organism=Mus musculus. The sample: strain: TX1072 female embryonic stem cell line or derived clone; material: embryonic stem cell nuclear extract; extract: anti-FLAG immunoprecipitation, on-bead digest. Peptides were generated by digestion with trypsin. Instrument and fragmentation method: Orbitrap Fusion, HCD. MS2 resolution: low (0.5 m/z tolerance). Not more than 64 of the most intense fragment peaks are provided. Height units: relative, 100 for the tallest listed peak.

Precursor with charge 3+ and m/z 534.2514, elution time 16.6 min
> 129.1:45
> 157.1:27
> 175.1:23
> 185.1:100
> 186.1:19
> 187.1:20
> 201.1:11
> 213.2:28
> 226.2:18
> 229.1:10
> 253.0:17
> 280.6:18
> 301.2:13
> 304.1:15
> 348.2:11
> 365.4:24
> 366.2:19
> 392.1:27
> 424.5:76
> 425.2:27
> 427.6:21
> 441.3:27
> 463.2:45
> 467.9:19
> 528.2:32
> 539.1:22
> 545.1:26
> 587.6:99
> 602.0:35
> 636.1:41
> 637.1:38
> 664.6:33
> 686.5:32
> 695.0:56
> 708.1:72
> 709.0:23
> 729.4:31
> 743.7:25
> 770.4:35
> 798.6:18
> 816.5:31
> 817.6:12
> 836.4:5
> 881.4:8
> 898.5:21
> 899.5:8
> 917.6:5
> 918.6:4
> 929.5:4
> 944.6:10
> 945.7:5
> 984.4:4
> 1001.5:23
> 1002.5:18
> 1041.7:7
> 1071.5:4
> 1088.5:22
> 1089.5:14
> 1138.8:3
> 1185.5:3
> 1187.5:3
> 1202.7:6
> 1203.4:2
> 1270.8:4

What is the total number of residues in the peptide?
Residues: 14.

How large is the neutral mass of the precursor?
Take the m/z, subtract 1.00728, multiply what remains by 3, and you get 1599.732 Da.

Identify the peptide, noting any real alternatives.
VLDANSCQSELHER
Confidence in the match: 99%

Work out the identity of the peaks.
m/z 175.1: y1
m/z 304.1: y2
m/z 441.3: y3
m/z 770.4: y6
m/z 898.5: y7
m/z 1001.5: y8
m/z 1088.5: y9
m/z 545.1: y9++
m/z 1202.7: y10
m/z 602.0: y10++
m/z 695.0: y12++
m/z 213.2: b2
m/z 157.1: y1-H2O
m/z 881.4: y7-NH3
m/z 984.4: y8-NH3
m/z 1071.5: y9-NH3
m/z 1185.5: y10-NH3
m/z 185.1: a2
m/z 528.2: p-H2O+++
m/z 899.5: y7 isotope
m/z 1002.5: y8 isotope
m/z 1089.5: y9 isotope